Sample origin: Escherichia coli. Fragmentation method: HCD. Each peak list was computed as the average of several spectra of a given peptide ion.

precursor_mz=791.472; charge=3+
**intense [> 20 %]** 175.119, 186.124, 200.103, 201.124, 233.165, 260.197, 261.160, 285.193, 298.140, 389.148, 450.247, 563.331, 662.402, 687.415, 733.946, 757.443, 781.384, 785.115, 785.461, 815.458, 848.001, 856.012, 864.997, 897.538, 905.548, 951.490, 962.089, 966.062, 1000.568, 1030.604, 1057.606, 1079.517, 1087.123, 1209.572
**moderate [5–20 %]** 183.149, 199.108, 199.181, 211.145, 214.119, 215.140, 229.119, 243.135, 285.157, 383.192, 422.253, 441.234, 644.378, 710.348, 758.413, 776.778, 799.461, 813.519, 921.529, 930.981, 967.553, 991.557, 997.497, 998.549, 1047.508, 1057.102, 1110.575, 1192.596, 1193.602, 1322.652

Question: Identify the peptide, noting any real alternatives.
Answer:
  AAGIHLVLATQRPSVDVITGLIK, probability 99%

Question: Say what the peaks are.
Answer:
200.103,b3
260.197,y2
422.253,a5
450.247,b5
563.331,b6
644.378,b7-H2O
662.402,b7
785.461,precursor-H2O+++
799.461,y15++
815.458,b16++
856.012,y16++
864.997,b17++
905.548,y17++
921.529,b18++
962.089,y18++
991.557,b20-H2O++
1000.568,b20++
1030.604,y19++
1057.102,b21++
1057.606,b11-H2O

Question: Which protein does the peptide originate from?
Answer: DNA translocase FtsK (ftsK, P46889), residues 1147 to 1169.